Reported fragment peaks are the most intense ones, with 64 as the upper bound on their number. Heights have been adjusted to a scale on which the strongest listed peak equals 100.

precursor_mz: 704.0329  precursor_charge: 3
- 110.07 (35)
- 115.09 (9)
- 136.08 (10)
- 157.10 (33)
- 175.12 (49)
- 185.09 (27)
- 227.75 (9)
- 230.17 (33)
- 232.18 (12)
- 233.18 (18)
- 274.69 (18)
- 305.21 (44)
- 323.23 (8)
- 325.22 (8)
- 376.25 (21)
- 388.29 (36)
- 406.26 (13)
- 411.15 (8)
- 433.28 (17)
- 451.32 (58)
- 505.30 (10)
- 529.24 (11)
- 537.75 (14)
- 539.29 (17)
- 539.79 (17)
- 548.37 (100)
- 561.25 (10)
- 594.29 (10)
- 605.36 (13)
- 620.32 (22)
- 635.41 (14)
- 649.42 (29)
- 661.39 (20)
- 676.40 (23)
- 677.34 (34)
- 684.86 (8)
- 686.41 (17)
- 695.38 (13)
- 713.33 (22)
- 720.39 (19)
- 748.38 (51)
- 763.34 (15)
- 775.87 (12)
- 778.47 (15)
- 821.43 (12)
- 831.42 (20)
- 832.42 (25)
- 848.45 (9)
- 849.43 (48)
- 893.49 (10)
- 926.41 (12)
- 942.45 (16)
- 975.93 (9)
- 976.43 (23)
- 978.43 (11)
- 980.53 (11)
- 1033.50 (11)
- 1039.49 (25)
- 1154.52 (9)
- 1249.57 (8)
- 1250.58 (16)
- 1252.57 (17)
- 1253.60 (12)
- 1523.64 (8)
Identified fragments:
274.69,y2^2+
305.21,intact tag
325.22,y3^2+
376.25,b1
451.32,y1
505.30,b2
539.29,y7^2+
539.79,y7^2+ iso1
548.37,y2
620.32,b3
649.42,y3
677.34,b4
720.39,a5
748.38,b5
778.47,y4
821.43,a6
831.42,b6-H2O
849.43,b6
893.49,y5
980.53,y6
Peptide call: (+304.21)-AEDGATPSPSN(+0.98)ETPK(+304.21) - 0.99
Precursor mass error: +2.2 ppm; Intensity explained: 44%; Protein: Myristoylated alanine-rich C-kinase substrate (MARCKS, P29966); Measured neutral mass: 2109.077 Da; Order taken from the database: P7-S8

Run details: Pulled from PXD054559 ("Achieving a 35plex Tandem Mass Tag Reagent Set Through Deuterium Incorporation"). The sample was prepared from Homo sapiens. Sample details: material: cells. Digested with trypsin. Fragmentation | HCD.